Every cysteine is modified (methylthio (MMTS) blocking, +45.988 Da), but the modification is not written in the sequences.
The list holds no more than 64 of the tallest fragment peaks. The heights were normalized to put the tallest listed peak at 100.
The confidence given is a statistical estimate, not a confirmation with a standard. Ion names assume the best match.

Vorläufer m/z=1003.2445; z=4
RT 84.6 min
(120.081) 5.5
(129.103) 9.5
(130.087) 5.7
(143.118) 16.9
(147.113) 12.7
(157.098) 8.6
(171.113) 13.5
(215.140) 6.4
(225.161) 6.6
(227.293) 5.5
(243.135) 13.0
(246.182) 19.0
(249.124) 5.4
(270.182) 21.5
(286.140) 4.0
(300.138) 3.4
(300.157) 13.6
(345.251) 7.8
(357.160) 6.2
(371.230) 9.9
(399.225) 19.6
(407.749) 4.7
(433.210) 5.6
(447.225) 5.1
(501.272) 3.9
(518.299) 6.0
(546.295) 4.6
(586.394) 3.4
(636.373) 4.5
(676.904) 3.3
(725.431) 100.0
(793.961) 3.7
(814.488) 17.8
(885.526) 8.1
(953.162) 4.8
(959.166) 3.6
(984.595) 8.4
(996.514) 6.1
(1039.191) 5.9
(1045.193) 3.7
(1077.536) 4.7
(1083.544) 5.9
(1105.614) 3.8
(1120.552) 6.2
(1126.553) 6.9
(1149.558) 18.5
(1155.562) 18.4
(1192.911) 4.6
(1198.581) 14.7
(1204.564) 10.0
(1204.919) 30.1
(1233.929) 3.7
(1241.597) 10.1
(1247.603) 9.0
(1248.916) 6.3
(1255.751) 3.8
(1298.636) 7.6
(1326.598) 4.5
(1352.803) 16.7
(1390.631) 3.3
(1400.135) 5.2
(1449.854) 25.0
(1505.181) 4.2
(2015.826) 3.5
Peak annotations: no ion series assigned
Proposed peptide: unknown
Measured neutral mass: 4008.949 Da

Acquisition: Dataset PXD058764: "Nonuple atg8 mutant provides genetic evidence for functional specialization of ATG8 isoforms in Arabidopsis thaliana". organism=Arabidopsis thaliana. Seedlings in ½ MS or nitrogen-free ½ MS overnight, 50 µM biotin 1 h; streptavidin pull-down, on-bead trypsin digestion; nanoLC C18 120 min gradient, Orbitrap Exploris 480 DDA with FAIMS (CV −45/−60/−75 V). Conditions of this sample: strain: Col-0; material: seedlings, 7-day-old; extract: streptavidin pull-down of biotinylated proteins, on-bead trypsin digest. The digest was prepared with trypsin. The peptide ions were fragmented by HCD; the mass spectrometer was Orbitrap Exploris 480.